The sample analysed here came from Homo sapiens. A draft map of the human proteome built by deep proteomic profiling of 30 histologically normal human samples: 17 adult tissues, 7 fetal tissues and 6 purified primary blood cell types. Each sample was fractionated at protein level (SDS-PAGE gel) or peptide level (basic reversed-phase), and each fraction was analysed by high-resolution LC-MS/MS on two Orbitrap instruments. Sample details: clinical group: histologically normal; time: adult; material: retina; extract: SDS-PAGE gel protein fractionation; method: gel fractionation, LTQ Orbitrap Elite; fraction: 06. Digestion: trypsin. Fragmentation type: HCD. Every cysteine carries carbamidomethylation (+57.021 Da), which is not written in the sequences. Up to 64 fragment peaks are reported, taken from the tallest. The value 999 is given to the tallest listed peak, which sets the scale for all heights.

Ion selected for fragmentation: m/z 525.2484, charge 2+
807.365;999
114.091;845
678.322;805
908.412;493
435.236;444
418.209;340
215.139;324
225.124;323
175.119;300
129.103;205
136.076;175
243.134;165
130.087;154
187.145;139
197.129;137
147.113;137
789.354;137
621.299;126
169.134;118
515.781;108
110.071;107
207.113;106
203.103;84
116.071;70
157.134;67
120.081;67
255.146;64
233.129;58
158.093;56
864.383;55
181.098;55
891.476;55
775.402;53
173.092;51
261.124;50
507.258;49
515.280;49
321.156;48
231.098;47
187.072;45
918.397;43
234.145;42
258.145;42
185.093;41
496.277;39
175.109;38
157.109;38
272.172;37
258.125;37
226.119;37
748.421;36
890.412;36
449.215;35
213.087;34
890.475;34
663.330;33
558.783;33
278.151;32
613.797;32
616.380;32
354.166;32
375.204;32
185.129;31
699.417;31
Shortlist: {"(+42.01)-VTEGGEPYR": "99%"}
Chemical formula: C45H68N12O17; Calculated monoisotopic mass: 1048.4825 Da; Explained intensity: 70%; Bonds covered: 6 of 8; Protein: Neutral alpha-glucosidase AB (GANAB, Q14697); Residues: 270-278; Protein's organism: Homo sapiens; Order taken from the database: G5-E6, P7-Y8
Assignments:
807.365;999 y7
114.091;845 a1
678.322;805 y6
908.412;493 y8
435.236;444 y3
418.209;340 y3-NH3
215.139;324 a2
225.124;323 b2-H2O
175.119;300 y1
129.103;205 unassigned
136.076;175 Y immonium
243.134;165 b2
130.087;154 unassigned
187.145;139 unassigned
197.129;137 unassigned
147.113;137 unassigned
789.354;137 y7-H2O
621.299;126 y5
169.134;118 unassigned
515.781;108 unassigned
110.071;107 unassigned
207.113;106 unassigned
203.103;84 internal TE-CO
116.071;70 unassigned
157.134;67 unassigned
120.081;67 unassigned
255.146;64 unassigned
233.129;58 internal PY-CO
158.093;56 y1-NH3
864.383;55 unassigned
181.098;55 unassigned
891.476;55 unassigned
775.402;53 unassigned
173.092;51 unassigned
261.124;50 internal PY
507.258;49 unassigned
515.280;49 unassigned
321.156;48 y2-NH3
231.098;47 internal TE
187.072;45 internal EG
918.397;43 unassigned
234.145;42 unassigned
258.145;42 unassigned
185.093;41 unassigned
496.277;39 unassigned
175.109;38 unassigned
157.109;38 y1-H2O
272.172;37 unassigned
258.125;37 unassigned
226.119;37 unassigned
748.421;36 unassigned
890.412;36 unassigned
449.215;35 unassigned
213.087;34 internal TE-H2O
890.475;34 unassigned
663.330;33 unassigned
558.783;33 unassigned
278.151;32 unassigned
613.797;32 unassigned
616.380;32 unassigned
354.166;32 b3-H2O
375.204;32 unassigned
185.129;31 unassigned
699.417;31 unassigned